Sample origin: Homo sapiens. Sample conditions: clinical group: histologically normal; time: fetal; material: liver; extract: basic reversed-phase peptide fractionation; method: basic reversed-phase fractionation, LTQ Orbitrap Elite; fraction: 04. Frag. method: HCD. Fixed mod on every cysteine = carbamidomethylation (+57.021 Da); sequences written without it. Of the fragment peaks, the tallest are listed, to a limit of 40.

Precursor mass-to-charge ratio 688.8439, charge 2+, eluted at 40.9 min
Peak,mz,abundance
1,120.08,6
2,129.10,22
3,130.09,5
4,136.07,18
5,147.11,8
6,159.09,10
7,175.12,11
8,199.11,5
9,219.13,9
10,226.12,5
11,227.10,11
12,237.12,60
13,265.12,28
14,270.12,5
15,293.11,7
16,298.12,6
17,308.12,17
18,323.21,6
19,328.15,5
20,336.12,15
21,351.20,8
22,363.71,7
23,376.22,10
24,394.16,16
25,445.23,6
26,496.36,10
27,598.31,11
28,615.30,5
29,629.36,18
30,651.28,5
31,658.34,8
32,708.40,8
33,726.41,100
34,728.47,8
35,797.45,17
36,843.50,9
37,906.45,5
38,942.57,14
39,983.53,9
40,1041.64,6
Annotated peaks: y1 147.11, y3 376.22, y6 629.36, y7 726.41, y7^2+ 363.71, y8 797.45, y9 983.53, b2 265.12, b3 394.16, b5 651.28, y1-18 129.10, y1-17 130.09, y7-18 708.40, a2 237.12, int. YE 293.11, int. PPGV 351.20, imm(Y) 136.07, imm(W) 159.09
Top candidate: TYEWAPPGVTQK (high, 99%)
Intensity explained: 66%; Bonds covered: 7 of 11; From protein: LIM and cysteine-rich domains protein 1 (LMCD1, Q9NZU5); Protein positions: 117-128